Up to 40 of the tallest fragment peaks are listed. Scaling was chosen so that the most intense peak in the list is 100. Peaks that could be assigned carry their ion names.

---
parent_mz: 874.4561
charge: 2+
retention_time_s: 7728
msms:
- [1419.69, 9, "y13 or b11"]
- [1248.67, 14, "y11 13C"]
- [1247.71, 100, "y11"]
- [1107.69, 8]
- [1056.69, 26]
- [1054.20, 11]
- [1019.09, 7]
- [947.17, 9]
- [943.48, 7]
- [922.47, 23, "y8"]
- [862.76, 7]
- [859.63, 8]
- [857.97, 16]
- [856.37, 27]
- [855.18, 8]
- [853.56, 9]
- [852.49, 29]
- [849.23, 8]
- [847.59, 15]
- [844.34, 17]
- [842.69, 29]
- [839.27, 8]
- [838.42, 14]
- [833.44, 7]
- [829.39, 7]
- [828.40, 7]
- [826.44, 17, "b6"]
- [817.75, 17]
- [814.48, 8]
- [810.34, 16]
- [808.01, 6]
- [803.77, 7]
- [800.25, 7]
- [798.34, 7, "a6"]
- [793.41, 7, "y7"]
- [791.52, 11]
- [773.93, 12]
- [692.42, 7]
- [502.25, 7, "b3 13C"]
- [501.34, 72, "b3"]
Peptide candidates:
- [TMT6plex]-VGDPIDEYTTVPGR (confidence 0.70)
Measured neutral mass: 1746.898 Da

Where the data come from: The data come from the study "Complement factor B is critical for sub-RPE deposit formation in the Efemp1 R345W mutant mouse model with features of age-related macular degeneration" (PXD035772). Sample from Mus musculus. The proteins had been digested by trypsin. Fragment spectra were generated by CID and measured on Orbitrap Fusion Lumos. Fragments were measured at unit resolution, so match them within 0.5 m/z.